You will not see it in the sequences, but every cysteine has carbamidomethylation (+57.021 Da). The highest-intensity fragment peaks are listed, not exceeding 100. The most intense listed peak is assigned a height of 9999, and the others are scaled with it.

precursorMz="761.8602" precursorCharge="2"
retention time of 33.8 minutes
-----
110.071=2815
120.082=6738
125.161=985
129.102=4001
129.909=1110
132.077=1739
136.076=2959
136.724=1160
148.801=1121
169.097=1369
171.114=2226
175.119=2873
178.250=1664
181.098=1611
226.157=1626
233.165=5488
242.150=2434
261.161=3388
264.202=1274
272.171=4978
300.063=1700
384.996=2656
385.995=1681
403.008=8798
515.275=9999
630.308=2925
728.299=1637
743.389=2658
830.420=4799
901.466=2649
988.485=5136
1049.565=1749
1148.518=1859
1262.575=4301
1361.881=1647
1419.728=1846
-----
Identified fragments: none
Call: no peptide assigned
Neutral mass: 1521.706 Da

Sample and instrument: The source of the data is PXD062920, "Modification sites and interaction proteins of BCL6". The sample was taken from Homo sapiens. The protease here was trypsin. Peptides were fragmented with HCD and the spectra were recorded on Orbitrap Fusion Lumos.